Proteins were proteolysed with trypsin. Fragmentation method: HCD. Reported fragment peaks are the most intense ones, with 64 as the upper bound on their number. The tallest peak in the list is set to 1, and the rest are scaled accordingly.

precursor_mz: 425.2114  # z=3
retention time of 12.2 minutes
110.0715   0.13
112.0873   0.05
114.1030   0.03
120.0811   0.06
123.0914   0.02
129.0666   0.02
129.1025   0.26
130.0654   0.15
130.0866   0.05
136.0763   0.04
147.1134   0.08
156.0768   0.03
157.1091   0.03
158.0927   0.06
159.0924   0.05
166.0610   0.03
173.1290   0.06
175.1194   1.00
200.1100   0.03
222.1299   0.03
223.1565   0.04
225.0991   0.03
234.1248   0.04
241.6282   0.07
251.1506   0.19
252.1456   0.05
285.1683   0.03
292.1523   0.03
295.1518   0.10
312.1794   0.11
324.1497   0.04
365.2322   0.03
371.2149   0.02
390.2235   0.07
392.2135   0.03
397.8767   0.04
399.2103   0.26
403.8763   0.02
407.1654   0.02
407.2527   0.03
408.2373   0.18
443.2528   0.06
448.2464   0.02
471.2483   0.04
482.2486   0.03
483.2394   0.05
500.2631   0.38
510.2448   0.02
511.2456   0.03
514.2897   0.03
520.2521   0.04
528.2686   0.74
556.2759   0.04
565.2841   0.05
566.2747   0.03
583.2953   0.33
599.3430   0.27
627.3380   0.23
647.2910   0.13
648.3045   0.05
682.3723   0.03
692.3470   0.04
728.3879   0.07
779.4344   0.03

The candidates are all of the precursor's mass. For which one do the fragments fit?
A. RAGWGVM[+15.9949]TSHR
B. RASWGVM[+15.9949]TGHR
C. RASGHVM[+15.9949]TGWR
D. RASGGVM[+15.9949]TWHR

Candidate A: RAGWGVM[+15.9949]TSHR. The counts of b and y ions that match are 11 for A, 3 for B, 2 for C and 3 for D.

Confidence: 99%
Peak identities:
- immonium H, 110.0715
- immonium R-NH3, 112.0873
- int. AG, 129.0666
- y1-H2O, 157.1091
- y1-NH3, 158.0927
- immonium W, 159.0924
- y1, 175.1194
- y3^2, 200.1100
- int. SH, 225.0991
- y4-H2O^2, 241.6282
- b3, 285.1683
- y5-CH4SO^2, 292.1523
- y2-NH3, 295.1518
- y2, 312.1794
- y5^2, 324.1497
- y3, 399.2103
- a4, 443.2528
- b4, 471.2483
- y4-H2O, 482.2486
- y4-NH3, 483.2394
- y4, 500.2631
- b5-NH3, 511.2456
- b5, 528.2686
- y5-CH4SO, 583.2953
- a6, 599.3430
- b6, 627.3380
- y5, 647.2910